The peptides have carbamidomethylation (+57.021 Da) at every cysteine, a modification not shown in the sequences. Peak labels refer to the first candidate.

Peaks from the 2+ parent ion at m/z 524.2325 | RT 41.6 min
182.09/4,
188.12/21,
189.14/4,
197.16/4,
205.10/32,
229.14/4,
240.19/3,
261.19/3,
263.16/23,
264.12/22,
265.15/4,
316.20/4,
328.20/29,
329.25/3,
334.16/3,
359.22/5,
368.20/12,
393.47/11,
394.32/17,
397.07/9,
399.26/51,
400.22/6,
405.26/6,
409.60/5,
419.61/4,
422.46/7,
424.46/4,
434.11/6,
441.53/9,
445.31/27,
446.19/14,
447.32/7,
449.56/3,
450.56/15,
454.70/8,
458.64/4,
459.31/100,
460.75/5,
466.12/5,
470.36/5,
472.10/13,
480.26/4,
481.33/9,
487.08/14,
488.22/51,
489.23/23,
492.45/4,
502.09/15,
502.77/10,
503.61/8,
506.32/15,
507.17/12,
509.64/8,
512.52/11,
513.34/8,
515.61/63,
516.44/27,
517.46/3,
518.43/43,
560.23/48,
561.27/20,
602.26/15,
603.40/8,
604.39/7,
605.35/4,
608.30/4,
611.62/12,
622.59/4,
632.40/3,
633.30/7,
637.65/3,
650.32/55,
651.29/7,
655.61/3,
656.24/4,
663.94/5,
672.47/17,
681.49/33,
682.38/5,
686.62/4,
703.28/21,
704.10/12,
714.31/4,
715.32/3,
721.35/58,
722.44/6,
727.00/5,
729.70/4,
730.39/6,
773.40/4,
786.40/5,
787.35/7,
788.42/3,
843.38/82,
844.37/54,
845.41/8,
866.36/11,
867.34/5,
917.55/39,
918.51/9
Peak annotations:
- y1, 205.10
- b2-H2O, 229.14
- y2-H2O, 316.20
- y2, 334.16
- y4, 488.22
- y4 M+1, 489.23
- parent-H2O^2, 515.61
- b5, 560.23
- b5 M+1, 561.27
- y5, 602.26
- b7, 714.31
- y6, 730.39
- b8, 843.38
- b8 M+1, 844.37
Call: M[+15.9949]VAQNPGEW
Reliability: 0.99
Formula: C45H66N12O15S; Calculated monoisotopic mass: 1046.4491 Da; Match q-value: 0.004; Observed mass: 1046.450 Da

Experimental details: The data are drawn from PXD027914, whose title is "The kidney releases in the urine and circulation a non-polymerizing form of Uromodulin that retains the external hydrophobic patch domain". Derived from Homo sapiens. Sample conditions: method: Orbitrap Fusion Lumos, chymotrypsin digest, CID. Digest: chymotrypsin. How were the ions fragmented? By CID. Fragment masses are of low resolution, good to about 0.5 m/z.